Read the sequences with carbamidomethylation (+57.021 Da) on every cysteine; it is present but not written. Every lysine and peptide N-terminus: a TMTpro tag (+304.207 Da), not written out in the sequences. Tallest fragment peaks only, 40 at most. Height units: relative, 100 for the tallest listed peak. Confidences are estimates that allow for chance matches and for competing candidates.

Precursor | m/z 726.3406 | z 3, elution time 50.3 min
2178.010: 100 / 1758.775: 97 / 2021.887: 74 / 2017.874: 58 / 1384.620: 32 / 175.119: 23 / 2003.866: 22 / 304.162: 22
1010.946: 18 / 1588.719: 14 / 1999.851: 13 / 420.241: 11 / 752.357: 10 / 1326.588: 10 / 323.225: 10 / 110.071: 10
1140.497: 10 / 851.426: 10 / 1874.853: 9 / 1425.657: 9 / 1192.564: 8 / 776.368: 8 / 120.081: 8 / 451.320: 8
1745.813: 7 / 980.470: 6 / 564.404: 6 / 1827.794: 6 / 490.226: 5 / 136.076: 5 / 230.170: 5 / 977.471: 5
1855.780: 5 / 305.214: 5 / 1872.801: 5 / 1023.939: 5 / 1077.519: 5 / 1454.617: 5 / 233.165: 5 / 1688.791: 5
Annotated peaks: 120.081 is immonium F | 136.076 is immonium Y | 175.119 is y1 | 304.162 is y2 | 305.214 is tag ion | 420.241 is b1 | 490.226 is y4 | 752.357 is y6 | 776.368 is b4-17 | 851.426 is y7 | 980.470 is y8 | 1140.497 is y9 | 1326.588 is b8 | 1384.620 is y11 | 1425.657 is b9 | 1588.719 is b10
Matches:
1) N[+0.9840]GCRPFCEVYVGEER, 99%
Modified residues: deamidation on N1; Calculated monoisotopic mass: 2176.0002 Da; Bond coverage: 10 of 14; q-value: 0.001; Source protein: Cyclin-G-associated kinase (Gak, P97874); Residues: 591-605; Precursor neutral mass: 2176.000 Da; Residues whose order the peaks leave open: G2-R4, P5-F6, G12-E13

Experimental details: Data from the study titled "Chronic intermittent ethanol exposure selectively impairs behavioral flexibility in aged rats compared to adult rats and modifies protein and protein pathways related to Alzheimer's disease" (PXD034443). The origin of the sample is Rattus norvegicus. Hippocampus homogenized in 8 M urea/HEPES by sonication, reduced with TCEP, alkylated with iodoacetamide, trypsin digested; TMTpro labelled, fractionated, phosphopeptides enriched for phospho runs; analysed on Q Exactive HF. The sample: material: hippocampus; time: young adult (8 weeks old at start); tmt mix: ethanol gavage and water gavage rats; fraction: 13. The protein sample was treated with trypsin for digestion. The data come from Q Exactive HF.